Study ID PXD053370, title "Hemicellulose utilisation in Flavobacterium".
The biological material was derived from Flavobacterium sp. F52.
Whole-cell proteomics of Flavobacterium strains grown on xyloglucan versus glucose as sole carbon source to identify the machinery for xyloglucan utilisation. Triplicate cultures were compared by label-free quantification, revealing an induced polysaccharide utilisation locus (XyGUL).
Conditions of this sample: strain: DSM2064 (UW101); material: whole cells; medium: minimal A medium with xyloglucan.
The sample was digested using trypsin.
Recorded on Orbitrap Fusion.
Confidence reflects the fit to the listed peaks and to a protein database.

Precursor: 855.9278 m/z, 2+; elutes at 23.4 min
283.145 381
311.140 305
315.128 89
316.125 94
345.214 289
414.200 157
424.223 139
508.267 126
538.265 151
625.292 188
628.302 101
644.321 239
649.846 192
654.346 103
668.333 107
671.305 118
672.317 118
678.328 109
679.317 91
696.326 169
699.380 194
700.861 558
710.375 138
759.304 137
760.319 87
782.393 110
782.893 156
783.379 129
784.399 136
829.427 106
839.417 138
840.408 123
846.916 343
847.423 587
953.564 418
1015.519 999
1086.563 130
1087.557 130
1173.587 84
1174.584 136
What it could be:
1) FYLNSAPAHTTYPTK (confidence 0.99)
Mods: none; Molecular formula: C80H115N19O23; Calculated monoisotopic mass: 1709.8413 Da; Bond coverage: 10 of 14; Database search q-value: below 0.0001; Precursor neutral mass: 1709.841 Da
Peaks accounted for:
m/z 283.15: a2
m/z 311.14: b2
m/z 345.21: y3
m/z 424.22: b3
m/z 508.27: y4
m/z 538.27: b4
m/z 625.29: b5
m/z 644.32: y12^2
m/z 678.33: b6-H2O
m/z 679.32: b6-NH3
m/z 696.33: b6
m/z 700.86: y13^2
m/z 710.38: y6
m/z 782.39: y14^2
m/z 782.89: y14^2 M+1
m/z 829.43: y7-H2O
m/z 846.92: p-H2O^2
m/z 847.42: y7
m/z 1015.52: y9
m/z 1086.56: y10
m/z 1087.56: y10 M+1
m/z 1173.59: y11